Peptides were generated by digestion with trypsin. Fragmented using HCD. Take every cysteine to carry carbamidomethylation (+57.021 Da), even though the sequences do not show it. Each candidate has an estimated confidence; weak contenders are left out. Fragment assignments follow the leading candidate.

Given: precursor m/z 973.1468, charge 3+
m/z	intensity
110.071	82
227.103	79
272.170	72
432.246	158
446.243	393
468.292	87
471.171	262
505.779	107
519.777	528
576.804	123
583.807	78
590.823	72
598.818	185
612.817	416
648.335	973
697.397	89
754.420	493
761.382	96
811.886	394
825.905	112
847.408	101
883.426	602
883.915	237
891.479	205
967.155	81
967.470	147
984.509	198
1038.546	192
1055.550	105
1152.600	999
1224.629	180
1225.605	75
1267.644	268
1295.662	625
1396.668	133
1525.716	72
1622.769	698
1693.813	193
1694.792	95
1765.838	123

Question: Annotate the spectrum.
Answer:
272.170  y2 +PR
468.292  y4 +PV
697.397  y7 +GAT
984.509  y10 +TEG
1055.550  y11 +A
1152.600  y12 +P
576.804  y12^2+
1396.668  y14 +ED
1525.716  y15 +E
1622.769  y16 +P
811.886  y16^2+
1693.813  y17 +A
847.408  y17^2+
754.420  b6
891.479  b7 +H
446.243  b7^2+
1038.546  b8 +F
519.777  b8^2+
1224.629  b9 +W
612.817  b9^2+
1295.662  b10 +A
648.335  b10^2+
761.382  b12^2+ +PE
825.905  b13^2+ +E
1765.838  b14 +D
967.470  b16^2+ +PA
227.103  internal PE
471.171  internal PEED
110.071  imm(H)

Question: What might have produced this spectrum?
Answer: RLIQQDHFWAPEEDPATEGGATPVPR - 99%

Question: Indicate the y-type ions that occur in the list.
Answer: y2, y4, y7, y10, y11, y12, y14, y15, y16 and y17.

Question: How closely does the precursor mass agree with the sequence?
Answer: Calculation gives m/z 973.1458, hence an error of +1.1 ppm.

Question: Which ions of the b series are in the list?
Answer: b6, b7, b8, b9, b10, b12, b13, b14 and b16.

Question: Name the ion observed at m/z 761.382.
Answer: The peak at m/z 761.382 is b12^2+: the first 12 residues (RLIQQDHFWAPE), charge 2+.